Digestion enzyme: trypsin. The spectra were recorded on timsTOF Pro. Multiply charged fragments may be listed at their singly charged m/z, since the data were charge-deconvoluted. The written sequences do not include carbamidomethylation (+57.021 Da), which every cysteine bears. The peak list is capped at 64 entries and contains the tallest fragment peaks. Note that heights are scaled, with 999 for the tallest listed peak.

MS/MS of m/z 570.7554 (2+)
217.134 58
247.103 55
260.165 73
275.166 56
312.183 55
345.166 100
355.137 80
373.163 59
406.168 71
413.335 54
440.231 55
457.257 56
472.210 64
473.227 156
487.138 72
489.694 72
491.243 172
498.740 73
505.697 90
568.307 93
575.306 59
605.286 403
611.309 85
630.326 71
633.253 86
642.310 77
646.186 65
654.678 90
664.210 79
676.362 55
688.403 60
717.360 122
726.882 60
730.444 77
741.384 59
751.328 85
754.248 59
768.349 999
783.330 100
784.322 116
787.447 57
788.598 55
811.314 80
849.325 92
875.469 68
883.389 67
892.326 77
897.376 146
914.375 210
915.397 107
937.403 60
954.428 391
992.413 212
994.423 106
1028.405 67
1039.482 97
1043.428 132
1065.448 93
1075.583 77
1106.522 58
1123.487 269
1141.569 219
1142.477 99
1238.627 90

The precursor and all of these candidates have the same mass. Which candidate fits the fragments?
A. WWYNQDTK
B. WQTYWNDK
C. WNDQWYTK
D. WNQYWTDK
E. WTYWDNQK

Answer: A (WWYNQDTK). Matched b and y ions stand at 5 for A, 2 for B, 2 for C, 2 for D and 3 for E.

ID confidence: 99%
Matched peaks: a2 = 345.17 | b2 = 373.16 | internal YNQ = 406.17 | y4 = 491.24 | y5 = 605.29 | y6-NH3 = 751.33 | y6 = 768.35 | y7-NH3 = 937.40 | y7 = 954.43